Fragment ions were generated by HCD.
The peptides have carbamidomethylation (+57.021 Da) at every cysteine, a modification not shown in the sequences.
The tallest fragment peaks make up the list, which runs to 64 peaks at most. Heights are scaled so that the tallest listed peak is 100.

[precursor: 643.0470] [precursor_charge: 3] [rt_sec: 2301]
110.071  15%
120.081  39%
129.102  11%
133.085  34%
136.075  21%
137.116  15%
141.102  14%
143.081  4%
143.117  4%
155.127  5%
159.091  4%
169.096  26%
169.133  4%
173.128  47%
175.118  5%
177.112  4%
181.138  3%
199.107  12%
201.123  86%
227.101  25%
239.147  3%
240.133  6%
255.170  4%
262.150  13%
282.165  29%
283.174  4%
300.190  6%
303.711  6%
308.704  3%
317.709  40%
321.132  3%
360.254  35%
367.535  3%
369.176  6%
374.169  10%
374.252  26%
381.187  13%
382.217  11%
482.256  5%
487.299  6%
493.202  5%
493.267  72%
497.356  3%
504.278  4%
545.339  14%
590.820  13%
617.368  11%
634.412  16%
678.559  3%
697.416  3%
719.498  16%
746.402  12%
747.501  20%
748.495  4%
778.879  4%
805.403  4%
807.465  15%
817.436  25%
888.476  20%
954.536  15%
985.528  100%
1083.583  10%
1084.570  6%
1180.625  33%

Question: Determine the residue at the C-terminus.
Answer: The residue is arginine (R).

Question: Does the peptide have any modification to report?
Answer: No, none to report.

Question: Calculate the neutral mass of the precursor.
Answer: Subtract 1.00728 from the m/z and multiply the result by 3: 1926.119 Da.

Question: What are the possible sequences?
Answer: RKVLHIPEFYVGSILR (99%)

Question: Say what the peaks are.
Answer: immonium H = 110.071; immonium F = 120.081; immonium Y = 136.075; y1 = 175.118; b5-H2O^2 = 308.704; b5^2 = 317.709; int. PEF = 374.169; b6^2 = 374.252; b8^2 = 487.299; b4 = 497.356; y5 = 545.339; y10^2 = 590.820; b5 = 634.412; a6 = 719.498; b6 = 747.501; y7 = 807.465; y8 = 954.536; y9 = 1083.583; y10 = 1180.625

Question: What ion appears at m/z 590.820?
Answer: The peak at m/z 590.820 is y10^2: the last 10 residues (PEFYVGSILR), charge 2+.

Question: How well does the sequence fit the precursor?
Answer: By calculation the m/z is 643.0474, which means an error of -0.6 ppm.